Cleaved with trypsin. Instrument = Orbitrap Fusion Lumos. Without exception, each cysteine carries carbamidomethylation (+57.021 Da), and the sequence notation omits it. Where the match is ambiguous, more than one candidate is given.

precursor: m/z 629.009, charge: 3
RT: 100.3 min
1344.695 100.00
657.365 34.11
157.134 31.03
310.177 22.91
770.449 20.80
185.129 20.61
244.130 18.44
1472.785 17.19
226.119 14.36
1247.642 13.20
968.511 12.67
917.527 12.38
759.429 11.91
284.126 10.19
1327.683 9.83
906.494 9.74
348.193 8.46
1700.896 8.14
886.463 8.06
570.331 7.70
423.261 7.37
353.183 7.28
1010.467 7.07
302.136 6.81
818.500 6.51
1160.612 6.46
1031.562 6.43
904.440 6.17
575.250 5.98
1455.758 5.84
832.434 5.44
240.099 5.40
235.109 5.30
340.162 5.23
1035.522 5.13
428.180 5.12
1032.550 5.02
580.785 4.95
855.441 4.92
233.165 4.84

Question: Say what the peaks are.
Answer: 1344.70 is y11; 657.37 is y5; 157.13 is a2; 310.18 is y2; 770.45 is y6; 185.13 is b2; 244.13 is DK internal; 1472.79 is y12; 1247.64 is y10; 968.51 is b9; 917.53 is y7; 348.19 is FLS internal; 1700.90 is y14; 886.46 is y15²⁺; 570.33 is y4; 423.26 is y3; 1160.61 is y9; 1031.56 is y8; 575.25 is PSENF internal; 1455.76 is y12-NH3; 235.11 is SF internal; 428.18 is PSEN internal

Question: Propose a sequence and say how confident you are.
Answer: LAIDKPSENFLSFLYK, probability 0.99

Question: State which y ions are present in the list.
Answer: y2, y3, y4, y5, y6, y7, y8, y9, y10, y11, y12, y14 and y15.

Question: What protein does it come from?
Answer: Alpha-tubulin N-acetyltransferase (g.37501, A0A1B6F6F1, Cuerna arida), residues 151 to 166.

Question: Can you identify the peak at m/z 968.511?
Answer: m/z 968.511 represents b9, namely the first 9 residues (LAIDKPSEN), charge 1+.

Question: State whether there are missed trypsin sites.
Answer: Missed sites: 0.